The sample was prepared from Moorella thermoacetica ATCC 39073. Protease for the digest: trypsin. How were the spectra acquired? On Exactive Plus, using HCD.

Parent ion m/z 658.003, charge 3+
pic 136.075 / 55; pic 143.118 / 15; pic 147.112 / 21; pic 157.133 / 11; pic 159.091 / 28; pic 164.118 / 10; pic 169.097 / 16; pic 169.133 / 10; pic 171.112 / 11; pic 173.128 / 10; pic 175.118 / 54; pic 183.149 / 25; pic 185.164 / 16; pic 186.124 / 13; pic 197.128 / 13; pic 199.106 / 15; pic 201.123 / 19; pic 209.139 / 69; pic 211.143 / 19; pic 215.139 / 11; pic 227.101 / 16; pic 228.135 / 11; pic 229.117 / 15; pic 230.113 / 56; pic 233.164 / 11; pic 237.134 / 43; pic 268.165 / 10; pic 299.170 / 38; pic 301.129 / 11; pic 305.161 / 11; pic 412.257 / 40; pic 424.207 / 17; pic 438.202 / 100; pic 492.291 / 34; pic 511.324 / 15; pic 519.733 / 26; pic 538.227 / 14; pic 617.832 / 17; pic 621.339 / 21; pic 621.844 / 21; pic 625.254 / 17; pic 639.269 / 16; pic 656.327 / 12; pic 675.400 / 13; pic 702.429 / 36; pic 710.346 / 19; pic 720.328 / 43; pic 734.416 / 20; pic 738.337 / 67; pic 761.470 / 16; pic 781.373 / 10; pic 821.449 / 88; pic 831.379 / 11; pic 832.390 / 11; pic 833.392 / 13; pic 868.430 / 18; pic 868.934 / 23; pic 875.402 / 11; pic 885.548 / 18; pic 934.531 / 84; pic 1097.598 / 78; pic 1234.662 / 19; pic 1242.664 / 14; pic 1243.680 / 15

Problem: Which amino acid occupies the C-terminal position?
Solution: Residue: arginine (R).

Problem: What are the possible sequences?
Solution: HVDADSLHYLSLEGLFR 0.99

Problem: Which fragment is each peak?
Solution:
b8²⁺: 438.202
y7: 821.449
y8: 934.531
y9: 1097.598
a2: 209.139
b7: 738.337
immonium Y: 136.075
y1: 175.118
b2: 237.134
b7-H2O: 720.328
y4: 492.291
b9²⁺: 519.733
y15²⁺ iso1: 868.934
y5: 621.339
y6: 734.416
a7: 710.346
internal-SL: 201.123
y10: 1234.662
y15²⁺: 868.430
b6: 625.254
y10²⁺: 617.832
internal-GL-CO: 143.118
b5: 538.227
b8: 875.402
y2-NH3: 305.161
internal-HY: 301.129
internal-GL: 171.112
internal-SL-CO: 173.128

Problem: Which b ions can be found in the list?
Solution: b2, b5, b6, b7, b8 and b9.